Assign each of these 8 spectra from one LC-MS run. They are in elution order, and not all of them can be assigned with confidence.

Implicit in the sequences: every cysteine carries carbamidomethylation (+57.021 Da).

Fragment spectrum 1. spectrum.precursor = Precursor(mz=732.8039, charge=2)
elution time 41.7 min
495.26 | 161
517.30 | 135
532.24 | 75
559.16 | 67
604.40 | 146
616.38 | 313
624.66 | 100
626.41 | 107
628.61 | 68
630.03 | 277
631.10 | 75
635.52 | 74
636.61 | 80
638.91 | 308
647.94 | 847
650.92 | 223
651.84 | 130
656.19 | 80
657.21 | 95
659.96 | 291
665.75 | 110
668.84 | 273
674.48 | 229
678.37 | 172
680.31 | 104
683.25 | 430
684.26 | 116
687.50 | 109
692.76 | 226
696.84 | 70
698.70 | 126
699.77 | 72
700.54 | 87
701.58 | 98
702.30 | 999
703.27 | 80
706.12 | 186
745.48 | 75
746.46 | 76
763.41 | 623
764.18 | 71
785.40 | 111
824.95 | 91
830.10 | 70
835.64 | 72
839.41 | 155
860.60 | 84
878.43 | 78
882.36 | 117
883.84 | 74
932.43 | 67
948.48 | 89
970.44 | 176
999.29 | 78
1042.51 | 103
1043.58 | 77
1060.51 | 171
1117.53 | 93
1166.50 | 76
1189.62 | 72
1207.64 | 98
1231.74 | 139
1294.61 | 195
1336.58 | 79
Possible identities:
- VASFCDHMFNSK and a sodium ion in place of a proton (+21.982 Da), position not fixed by the fragments: 90%
Measured neutral mass: 1463.593 Da
Explained peaks:
495.26 | 161 y4
517.30 | 135 n/a
532.24 | 75 n/a
559.16 | 67 n/a
604.40 | 146 y9++
616.38 | 313 b10++
624.66 | 100 n/a
626.41 | 107 y5
628.61 | 68 n/a
630.03 | 277 n/a
631.10 | 75 n/a
635.52 | 74 n/a
636.61 | 80 n/a
638.91 | 308 y10-H2O++
647.94 | 847 y10++
650.92 | 223 n/a
651.84 | 130 n/a
656.19 | 80 n/a
657.21 | 95 n/a
659.96 | 291 b11++
665.75 | 110 n/a
668.84 | 273 n/a
674.48 | 229 n/a
678.37 | 172 n/a
680.31 | 104 n/a
683.25 | 430 y11++
684.26 | 116 n/a
687.50 | 109 n/a
692.76 | 226 n/a
696.84 | 70 n/a
698.70 | 126 n/a
699.77 | 72 n/a
700.54 | 87 n/a
701.58 | 98 n/a
702.30 | 999 b6
703.27 | 80 b6 M+1
706.12 | 186 n/a
745.48 | 75 y6-H2O
746.46 | 76 y6-NH3
763.41 | 623 y6
764.18 | 71 n/a
785.40 | 111 n/a
824.95 | 91 n/a
830.10 | 70 n/a
835.64 | 72 n/a
839.41 | 155 b7
860.60 | 84 n/a
878.43 | 78 n/a
882.36 | 117 n/a
883.84 | 74 n/a
932.43 | 67 n/a
948.48 | 89 n/a
970.44 | 176 b8
999.29 | 78 n/a
1042.51 | 103 y8-H2O
1043.58 | 77 y8-H2O M+1
1060.51 | 171 y8
1117.53 | 93 b9
1166.50 | 76 n/a
1189.62 | 72 y9-H2O
1207.64 | 98 y9
1231.74 | 139 n/a
1294.61 | 195 y10
1336.58 | 79 n/a

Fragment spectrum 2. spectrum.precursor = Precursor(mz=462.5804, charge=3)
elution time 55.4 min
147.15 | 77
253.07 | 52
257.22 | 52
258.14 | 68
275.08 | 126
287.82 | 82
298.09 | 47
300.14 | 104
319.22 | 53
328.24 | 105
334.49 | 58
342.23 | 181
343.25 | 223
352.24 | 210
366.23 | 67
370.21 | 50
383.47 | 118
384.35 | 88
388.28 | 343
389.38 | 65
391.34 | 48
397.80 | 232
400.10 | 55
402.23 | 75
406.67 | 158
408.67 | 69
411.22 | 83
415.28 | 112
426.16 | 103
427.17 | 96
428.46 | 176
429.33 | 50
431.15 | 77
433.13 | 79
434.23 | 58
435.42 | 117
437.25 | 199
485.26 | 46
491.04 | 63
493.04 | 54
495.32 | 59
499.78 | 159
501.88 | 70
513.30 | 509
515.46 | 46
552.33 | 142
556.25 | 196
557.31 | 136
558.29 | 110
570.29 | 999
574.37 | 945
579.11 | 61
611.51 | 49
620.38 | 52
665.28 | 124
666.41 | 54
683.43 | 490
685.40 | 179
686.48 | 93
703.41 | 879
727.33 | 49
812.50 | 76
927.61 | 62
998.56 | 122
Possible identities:
- (fo)-NKLEGLEDALQK: 50%
- NK(fo)LEGLEDALQK: 35%
Measured neutral mass: 1384.719 Da
Explained peaks, assuming the first:
147.15 | 77 y1
253.07 | 52 b2-H2O
257.22 | 52 n/a
258.14 | 68 y2-NH3
275.08 | 126 y2
287.82 | 82 y5++
298.09 | 47 n/a
300.14 | 104 n/a
319.22 | 53 n/a
328.24 | 105 n/a
334.49 | 58 n/a
342.23 | 181 b6++
343.25 | 223 y6-H2O++
352.24 | 210 y6++
366.23 | 67 b3-H2O
370.21 | 50 n/a
383.47 | 118 n/a
384.35 | 88 n/a
388.28 | 343 y3
389.38 | 65 y3 M+1
391.34 | 48 n/a
397.80 | 232 b7-H2O++
400.10 | 55 n/a
402.23 | 75 n/a
406.67 | 158 b7++
408.67 | 69 y7++
411.22 | 83 n/a
415.28 | 112 y11+++
426.16 | 103 n/a
427.17 | 96 n/a
428.46 | 176 y8-H2O++
429.33 | 50 n/a
431.15 | 77 n/a
433.13 | 79 n/a
434.23 | 58 n/a
435.42 | 117 n/a
437.25 | 199 y8++
485.26 | 46 a4
491.04 | 63 n/a
493.04 | 54 n/a
495.32 | 59 b4-H2O
499.78 | 159 b9++
501.88 | 70 y9++
513.30 | 509 b4
515.46 | 46 n/a
552.33 | 142 b5-H2O
556.25 | 196 b10++ or y5-H2O
557.31 | 136 n/a
558.29 | 110 n/a
570.29 | 999 b5
574.37 | 945 y5
579.11 | 61 n/a
611.51 | 49 n/a
620.38 | 52 b11++
665.28 | 124 n/a
666.41 | 54 n/a
683.43 | 490 b6
685.40 | 179 y6-H2O
686.48 | 93 y6-H2O M+1
703.41 | 879 y6
727.33 | 49 n/a
812.50 | 76 b7
927.61 | 62 b8
998.56 | 122 b9

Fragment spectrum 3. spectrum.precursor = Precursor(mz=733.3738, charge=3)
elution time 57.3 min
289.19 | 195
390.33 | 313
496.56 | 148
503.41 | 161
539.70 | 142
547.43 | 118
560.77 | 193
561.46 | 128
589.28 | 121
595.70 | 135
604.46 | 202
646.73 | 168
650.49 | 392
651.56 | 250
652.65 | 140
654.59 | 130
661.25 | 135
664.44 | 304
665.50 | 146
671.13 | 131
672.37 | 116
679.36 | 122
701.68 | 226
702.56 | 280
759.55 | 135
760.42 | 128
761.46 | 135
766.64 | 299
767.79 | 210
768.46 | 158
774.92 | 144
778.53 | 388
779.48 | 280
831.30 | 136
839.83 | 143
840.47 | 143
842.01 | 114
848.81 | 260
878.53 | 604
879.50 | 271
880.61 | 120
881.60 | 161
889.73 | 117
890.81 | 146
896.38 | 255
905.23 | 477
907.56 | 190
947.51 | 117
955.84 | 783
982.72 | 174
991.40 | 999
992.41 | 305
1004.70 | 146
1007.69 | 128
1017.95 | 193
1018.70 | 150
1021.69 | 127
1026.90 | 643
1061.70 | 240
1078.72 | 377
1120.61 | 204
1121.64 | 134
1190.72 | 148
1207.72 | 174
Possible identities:
- LGEHNIN(deam)VLEGDEQFVNAAK: 70%
- LGEHN(deam)INVLEGDEQFVNAAK: 20%
Measured neutral mass: 2197.100 Da
Explained peaks, assuming the first:
289.19 | 195 y3
390.33 | 313 b7++
496.56 | 148 b9++
503.41 | 161 n/a
539.70 | 142 n/a
547.43 | 118 n/a
560.77 | 193 b10++
561.46 | 128 n/a
589.28 | 121 b11++
595.70 | 135 n/a
604.46 | 202 y11++
646.73 | 168 n/a
650.49 | 392 n/a
651.56 | 250 n/a
652.65 | 140 n/a
654.59 | 130 n/a
661.25 | 135 y12++
664.44 | 304 b6
665.50 | 146 b6 M+1
671.13 | 131 n/a
672.37 | 116 n/a
679.36 | 122 n/a
701.68 | 226 n/a
702.56 | 280 n/a
759.55 | 135 n/a
760.42 | 128 n/a
761.46 | 135 b7-H2O
766.64 | 299 n/a
767.79 | 210 n/a
768.46 | 158 n/a
774.92 | 144 n/a
778.53 | 388 n/a
779.48 | 280 n/a
831.30 | 136 n/a
839.83 | 143 n/a
840.47 | 143 n/a
842.01 | 114 n/a
848.81 | 260 n/a
878.53 | 604 b8
879.50 | 271 b8 M+1
880.61 | 120 n/a
881.60 | 161 y16++
889.73 | 117 n/a
890.81 | 146 n/a
896.38 | 255 n/a
905.23 | 477 n/a
907.56 | 190 n/a
947.51 | 117 n/a
955.84 | 783 b17++
982.72 | 174 n/a
991.40 | 999 b18++
992.41 | 305 n/a
1004.70 | 146 n/a
1007.69 | 128 n/a
1017.95 | 193 n/a
1018.70 | 150 n/a
1021.69 | 127 y9
1026.90 | 643 b19++
1061.70 | 240 n/a
1078.72 | 377 y10
1120.61 | 204 b10
1121.64 | 134 b10 M+1
1190.72 | 148 n/a
1207.72 | 174 y11

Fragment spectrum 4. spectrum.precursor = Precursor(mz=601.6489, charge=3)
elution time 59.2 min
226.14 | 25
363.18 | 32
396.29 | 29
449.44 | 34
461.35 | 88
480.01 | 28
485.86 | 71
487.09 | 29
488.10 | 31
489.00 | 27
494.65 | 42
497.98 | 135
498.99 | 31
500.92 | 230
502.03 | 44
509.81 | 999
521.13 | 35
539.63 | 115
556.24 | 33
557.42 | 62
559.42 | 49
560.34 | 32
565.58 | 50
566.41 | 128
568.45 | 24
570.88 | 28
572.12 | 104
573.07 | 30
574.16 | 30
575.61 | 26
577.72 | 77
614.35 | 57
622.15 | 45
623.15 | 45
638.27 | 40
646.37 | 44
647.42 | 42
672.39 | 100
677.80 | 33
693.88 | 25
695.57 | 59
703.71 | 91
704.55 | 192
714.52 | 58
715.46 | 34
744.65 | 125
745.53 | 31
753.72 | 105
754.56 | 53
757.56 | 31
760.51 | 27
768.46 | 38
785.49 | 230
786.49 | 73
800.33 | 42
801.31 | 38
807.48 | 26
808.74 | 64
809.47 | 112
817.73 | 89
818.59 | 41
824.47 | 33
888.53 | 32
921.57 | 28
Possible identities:
- APQVYILPPPAEQLSR + an aluminium ion in place of three protons (+23.958 Da) (site open): 90%
Measured neutral mass: 1801.925 Da
Explained peaks:
226.14 | 25 n/a
363.18 | 32 n/a
396.29 | 29 b4
449.44 | 34 n/a
461.35 | 88 y8++
480.01 | 28 n/a
485.86 | 71 n/a
487.09 | 29 n/a
488.10 | 31 n/a
489.00 | 27 n/a
494.65 | 42 n/a
497.98 | 135 n/a
498.99 | 31 n/a
500.92 | 230 y9-H2O++
502.03 | 44 n/a
509.81 | 999 y9++
521.13 | 35 n/a
539.63 | 115 n/a
556.24 | 33 n/a
557.42 | 62 n/a
559.42 | 49 b5
560.34 | 32 n/a
565.58 | 50 n/a
566.41 | 128 y10++
568.45 | 24 n/a
570.88 | 28 n/a
572.12 | 104 n/a
573.07 | 30 n/a
574.16 | 30 n/a
575.61 | 26 n/a
577.72 | 77 n/a
614.35 | 57 n/a
622.15 | 45 n/a
623.15 | 45 n/a
638.27 | 40 n/a
646.37 | 44 n/a
647.42 | 42 n/a
672.39 | 100 b6
677.80 | 33 n/a
693.88 | 25 n/a
695.57 | 59 n/a
703.71 | 91 n/a
704.55 | 192 y12++
714.52 | 58 n/a
715.46 | 34 n/a
744.65 | 125 n/a
745.53 | 31 n/a
753.72 | 105 y13++
754.56 | 53 n/a
757.56 | 31 n/a
760.51 | 27 n/a
768.46 | 38 n/a
785.49 | 230 b7
786.49 | 73 b7 M+1
800.33 | 42 n/a
801.31 | 38 n/a
807.48 | 26 n/a
808.74 | 64 n/a
809.47 | 112 n/a
817.73 | 89 y14++
818.59 | 41 n/a
824.47 | 33 y7
888.53 | 32 n/a
921.57 | 28 y8

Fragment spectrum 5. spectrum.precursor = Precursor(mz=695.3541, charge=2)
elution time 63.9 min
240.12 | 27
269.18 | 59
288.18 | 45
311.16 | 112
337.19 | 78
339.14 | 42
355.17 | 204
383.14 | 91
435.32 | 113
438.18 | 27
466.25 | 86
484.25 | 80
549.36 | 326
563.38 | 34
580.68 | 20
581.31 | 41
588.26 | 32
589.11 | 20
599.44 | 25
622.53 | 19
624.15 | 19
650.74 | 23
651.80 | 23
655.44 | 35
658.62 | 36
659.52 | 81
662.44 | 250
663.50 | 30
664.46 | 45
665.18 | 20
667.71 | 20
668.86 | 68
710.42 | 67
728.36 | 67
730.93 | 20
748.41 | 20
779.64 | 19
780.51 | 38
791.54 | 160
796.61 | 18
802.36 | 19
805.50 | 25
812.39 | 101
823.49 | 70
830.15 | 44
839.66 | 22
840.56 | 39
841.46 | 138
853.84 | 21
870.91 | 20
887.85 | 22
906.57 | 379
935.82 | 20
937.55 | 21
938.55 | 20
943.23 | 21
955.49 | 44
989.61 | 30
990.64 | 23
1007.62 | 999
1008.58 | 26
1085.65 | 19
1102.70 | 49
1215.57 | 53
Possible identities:
- AD(-h2o)TLTDEINFLR: 50%
- ADT(-h2o)LTDEINFLR: 35%
Measured neutral mass: 1388.694 Da
Explained peaks, assuming the first:
240.12 | 27 n/a
269.18 | 59 n/a
288.18 | 45 y2
311.16 | 112 n/a
337.19 | 78 n/a
339.14 | 42 n/a
355.17 | 204 a4
383.14 | 91 b4
435.32 | 113 y3
438.18 | 27 n/a
466.25 | 86 b5-H2O
484.25 | 80 b5
549.36 | 326 y4
563.38 | 34 n/a
580.68 | 20 n/a
581.31 | 41 b6-H2O
588.26 | 32 n/a
589.11 | 20 n/a
599.44 | 25 b6
622.53 | 19 n/a
624.15 | 19 n/a
650.74 | 23 n/a
651.80 | 23 n/a
655.44 | 35 n/a
658.62 | 36 n/a
659.52 | 81 n/a
662.44 | 250 y5
663.50 | 30 y5 M+1
664.46 | 45 n/a
665.18 | 20 n/a
667.71 | 20 n/a
668.86 | 68 n/a
710.42 | 67 b7-H2O
728.36 | 67 b7
730.93 | 20 n/a
748.41 | 20 n/a
779.64 | 19 n/a
780.51 | 38 n/a
791.54 | 160 y6
796.61 | 18 n/a
802.36 | 19 n/a
805.50 | 25 n/a
812.39 | 101 n/a
823.49 | 70 b8-H2O
830.15 | 44 n/a
839.66 | 22 n/a
840.56 | 39 n/a
841.46 | 138 b8
853.84 | 21 n/a
870.91 | 20 n/a
887.85 | 22 n/a
906.57 | 379 y7
935.82 | 20 n/a
937.55 | 21 b9-H2O
938.55 | 20 n/a
943.23 | 21 n/a
955.49 | 44 b9
989.61 | 30 y8-H2O
990.64 | 23 n/a
1007.62 | 999 y8
1008.58 | 26 y8 M+1
1085.65 | 19 n/a
1102.70 | 49 n/a
1215.57 | 53 b11

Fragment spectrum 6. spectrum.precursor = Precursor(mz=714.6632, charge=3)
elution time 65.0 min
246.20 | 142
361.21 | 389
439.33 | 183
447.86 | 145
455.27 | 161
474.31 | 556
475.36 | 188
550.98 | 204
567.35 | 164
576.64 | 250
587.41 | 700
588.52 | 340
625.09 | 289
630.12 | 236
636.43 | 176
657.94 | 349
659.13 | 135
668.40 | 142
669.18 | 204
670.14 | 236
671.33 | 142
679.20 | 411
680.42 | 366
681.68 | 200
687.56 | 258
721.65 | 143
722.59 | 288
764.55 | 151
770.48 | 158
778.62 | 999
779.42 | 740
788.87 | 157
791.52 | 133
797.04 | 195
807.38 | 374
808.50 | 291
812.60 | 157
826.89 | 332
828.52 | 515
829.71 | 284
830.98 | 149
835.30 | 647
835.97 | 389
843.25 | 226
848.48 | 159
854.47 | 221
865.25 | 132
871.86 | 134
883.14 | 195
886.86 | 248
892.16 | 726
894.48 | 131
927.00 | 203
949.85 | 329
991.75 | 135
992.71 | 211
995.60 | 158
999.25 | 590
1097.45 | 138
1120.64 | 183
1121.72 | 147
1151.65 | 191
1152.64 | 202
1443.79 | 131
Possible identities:
- CEMEQ(deam)QSQEYQILLDVK: 80%
- CEMEQQ(deam)SQEYQILLDVK: 10%
Protein: Keratin, type I cytoskeletal 16 (KRT16, P08779); Measured neutral mass: 2140.968 Da
Explained peaks, assuming the first:
246.20 | 142 y2
361.21 | 389 y3
439.33 | 183 n/a
447.86 | 145 b7++
455.27 | 161 n/a
474.31 | 556 y4
475.36 | 188 y4 M+1
550.98 | 204 n/a
567.35 | 164 b9-H2O++
576.64 | 250 n/a
587.41 | 700 y5
588.52 | 340 y5 M+1
625.09 | 289 y10++
630.12 | 236 n/a
636.43 | 176 n/a
657.94 | 349 b10++
659.13 | 135 n/a
668.40 | 142 y11++
669.18 | 204 n/a
670.14 | 236 n/a
671.33 | 142 n/a
679.20 | 411 b5
680.42 | 366 n/a
681.68 | 200 n/a
687.56 | 258 n/a
721.65 | 143 b11++
722.59 | 288 n/a
764.55 | 151 n/a
770.48 | 158 n/a
778.62 | 999 b12++
779.42 | 740 n/a
788.87 | 157 n/a
791.52 | 133 n/a
797.04 | 195 y13++
807.38 | 374 b6
808.50 | 291 n/a
812.60 | 157 n/a
826.89 | 332 n/a
828.52 | 515 y7
829.71 | 284 y7 M+1
830.98 | 149 n/a
835.30 | 647 b13++
835.97 | 389 n/a
843.25 | 226 n/a
848.48 | 159 n/a
854.47 | 221 n/a
865.25 | 132 n/a
871.86 | 134 n/a
883.14 | 195 n/a
886.86 | 248 n/a
892.16 | 726 n/a
894.48 | 131 n/a
927.00 | 203 y15++
949.85 | 329 n/a
991.75 | 135 y16++
992.71 | 211 n/a
995.60 | 158 n/a
999.25 | 590 n/a
1097.45 | 138 n/a
1120.64 | 183 y9
1121.72 | 147 y9 M+1
1151.65 | 191 n/a
1152.64 | 202 n/a
1443.79 | 131 n/a

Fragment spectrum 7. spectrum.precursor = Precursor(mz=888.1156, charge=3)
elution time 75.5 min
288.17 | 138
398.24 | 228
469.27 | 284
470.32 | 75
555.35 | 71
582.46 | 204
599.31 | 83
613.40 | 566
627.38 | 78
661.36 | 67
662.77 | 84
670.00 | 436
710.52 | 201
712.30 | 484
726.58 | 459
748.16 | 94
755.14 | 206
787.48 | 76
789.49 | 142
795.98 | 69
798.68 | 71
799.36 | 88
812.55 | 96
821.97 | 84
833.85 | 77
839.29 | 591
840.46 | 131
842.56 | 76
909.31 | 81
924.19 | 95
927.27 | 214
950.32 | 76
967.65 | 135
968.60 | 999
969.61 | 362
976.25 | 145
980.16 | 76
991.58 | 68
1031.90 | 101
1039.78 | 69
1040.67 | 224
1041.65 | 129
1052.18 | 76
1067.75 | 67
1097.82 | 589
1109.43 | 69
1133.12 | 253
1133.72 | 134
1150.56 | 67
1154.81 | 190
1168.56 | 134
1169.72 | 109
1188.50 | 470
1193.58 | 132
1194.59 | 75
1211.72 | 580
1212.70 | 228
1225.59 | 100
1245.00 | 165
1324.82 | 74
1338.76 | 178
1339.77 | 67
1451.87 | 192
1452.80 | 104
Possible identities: unidentified
Measured neutral mass: 2661.325 Da

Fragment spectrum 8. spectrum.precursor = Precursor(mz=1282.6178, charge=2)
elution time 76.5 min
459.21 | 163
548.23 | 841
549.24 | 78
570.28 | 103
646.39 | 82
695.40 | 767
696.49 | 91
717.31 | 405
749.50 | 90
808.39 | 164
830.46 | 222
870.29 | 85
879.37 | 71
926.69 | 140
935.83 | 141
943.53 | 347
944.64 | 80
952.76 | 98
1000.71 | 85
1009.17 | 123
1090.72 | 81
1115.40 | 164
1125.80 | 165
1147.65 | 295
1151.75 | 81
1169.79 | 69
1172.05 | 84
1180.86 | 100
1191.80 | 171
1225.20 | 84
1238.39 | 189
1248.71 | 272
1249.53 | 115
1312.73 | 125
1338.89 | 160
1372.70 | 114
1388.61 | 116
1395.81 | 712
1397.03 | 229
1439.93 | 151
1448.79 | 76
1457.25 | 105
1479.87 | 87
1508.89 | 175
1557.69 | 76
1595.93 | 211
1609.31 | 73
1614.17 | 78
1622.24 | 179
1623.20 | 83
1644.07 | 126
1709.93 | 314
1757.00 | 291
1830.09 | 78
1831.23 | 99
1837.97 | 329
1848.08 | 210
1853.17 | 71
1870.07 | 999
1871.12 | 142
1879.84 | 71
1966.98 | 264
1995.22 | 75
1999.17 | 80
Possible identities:
- NSLLGIEGANSIFTGFLLFPDMDA with a sodium ion in place of a proton (+21.982 Da); the site is not settled: 90%
Measured neutral mass: 2563.221 Da
Explained peaks:
459.21 | 163 n/a
548.23 | 841 n/a
549.24 | 78 n/a
570.28 | 103 y5
646.39 | 82 n/a
695.40 | 767 n/a
696.49 | 91 n/a
717.31 | 405 y6
749.50 | 90 n/a
808.39 | 164 n/a
830.46 | 222 y7
870.29 | 85 n/a
879.37 | 71 n/a
926.69 | 140 n/a
935.83 | 141 n/a
943.53 | 347 y8
944.64 | 80 y8 M+1
952.76 | 98 n/a
1000.71 | 85 n/a
1009.17 | 123 n/a
1090.72 | 81 y9
1115.40 | 164 n/a
1125.80 | 165 n/a
1147.65 | 295 y10
1151.75 | 81 b12-H2O
1169.79 | 69 b12
1172.05 | 84 n/a
1180.86 | 100 n/a
1191.80 | 171 n/a
1225.20 | 84 n/a
1238.39 | 189 n/a
1248.71 | 272 y11
1249.53 | 115 y11 M+1
1312.73 | 125 n/a
1338.89 | 160 n/a
1372.70 | 114 n/a
1388.61 | 116 n/a
1395.81 | 712 y12
1397.03 | 229 n/a
1439.93 | 151 n/a
1448.79 | 76 n/a
1457.25 | 105 n/a
1479.87 | 87 n/a
1508.89 | 175 y13
1557.69 | 76 n/a
1595.93 | 211 y14
1609.31 | 73 n/a
1614.17 | 78 n/a
1622.24 | 179 n/a
1623.20 | 83 n/a
1644.07 | 126 n/a
1709.93 | 314 y15
1757.00 | 291 n/a
1830.09 | 78 b18-H2O
1831.23 | 99 n/a
1837.97 | 329 y17
1848.08 | 210 b18
1853.17 | 71 n/a
1870.07 | 999 n/a
1871.12 | 142 n/a
1879.84 | 71 n/a
1966.98 | 264 y18
1995.22 | 75 b19
1999.17 | 80 n/a

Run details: Organisms in this study: Mus musculus and Rattus norvegicus. The proteins had been digested by trypsin. Low-resolution MS/MS; allow 0.5 m/z on fragment masses.